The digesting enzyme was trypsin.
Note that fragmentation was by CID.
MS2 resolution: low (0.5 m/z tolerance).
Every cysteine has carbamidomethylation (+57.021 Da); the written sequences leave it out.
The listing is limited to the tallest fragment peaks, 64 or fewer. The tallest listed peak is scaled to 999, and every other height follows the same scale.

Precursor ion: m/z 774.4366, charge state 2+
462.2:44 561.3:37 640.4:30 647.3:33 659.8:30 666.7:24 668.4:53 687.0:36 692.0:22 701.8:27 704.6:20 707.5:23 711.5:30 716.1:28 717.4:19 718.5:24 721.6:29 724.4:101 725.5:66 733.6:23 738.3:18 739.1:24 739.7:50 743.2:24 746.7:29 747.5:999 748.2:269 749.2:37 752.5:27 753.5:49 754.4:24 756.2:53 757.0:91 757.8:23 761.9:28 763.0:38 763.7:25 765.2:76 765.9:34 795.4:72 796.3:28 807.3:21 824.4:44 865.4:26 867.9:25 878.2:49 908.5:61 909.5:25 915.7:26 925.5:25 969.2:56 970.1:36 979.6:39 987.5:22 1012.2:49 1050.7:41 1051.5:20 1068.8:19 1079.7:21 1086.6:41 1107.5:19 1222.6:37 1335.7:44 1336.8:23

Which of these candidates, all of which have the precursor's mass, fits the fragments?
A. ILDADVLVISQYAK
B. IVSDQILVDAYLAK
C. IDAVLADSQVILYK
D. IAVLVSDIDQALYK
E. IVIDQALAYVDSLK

Choose E, IVIDQALAYVDSLK. Matches among the b and y ions: 1 for A, 3 for B, 3 for C, 1 for D and 16 for E.

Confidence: 0.99
Fragment ions:
mz,ion
724.4,y6
795.4,y7
908.5,y8
668.4,y12^2
753.5,b7
462.2,y4
1335.7,y12
824.4,b8
1086.6,b10
1222.6,y11
561.3,y5
640.4,b6
796.3,y7 13C
909.5,y8 13C
754.4,b7 13C
1336.8,y12 13C
987.5,b9